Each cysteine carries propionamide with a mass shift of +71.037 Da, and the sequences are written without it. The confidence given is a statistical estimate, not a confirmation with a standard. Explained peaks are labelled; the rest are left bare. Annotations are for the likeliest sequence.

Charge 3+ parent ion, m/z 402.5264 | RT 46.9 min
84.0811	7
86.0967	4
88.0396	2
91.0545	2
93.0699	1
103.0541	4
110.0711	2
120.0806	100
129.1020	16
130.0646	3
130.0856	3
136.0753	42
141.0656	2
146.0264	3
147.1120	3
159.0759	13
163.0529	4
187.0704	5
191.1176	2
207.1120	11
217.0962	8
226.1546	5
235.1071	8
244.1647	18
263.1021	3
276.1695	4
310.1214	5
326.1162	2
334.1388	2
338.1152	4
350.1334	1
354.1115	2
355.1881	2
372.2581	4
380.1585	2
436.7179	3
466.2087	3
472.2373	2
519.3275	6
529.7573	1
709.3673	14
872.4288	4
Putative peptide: unknown
Neutral mass: 1204.557 Da

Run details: Species: Homo sapiens. Recorded for this sample: material: brain tissue, Brodmann area 39; extract: sarkosyl-insoluble fraction; clinical group: progressive supranuclear palsy. Proteins were digested with trypsin. Spectra were acquired by HCD fragmentation; the instrument was Q Exactive HF.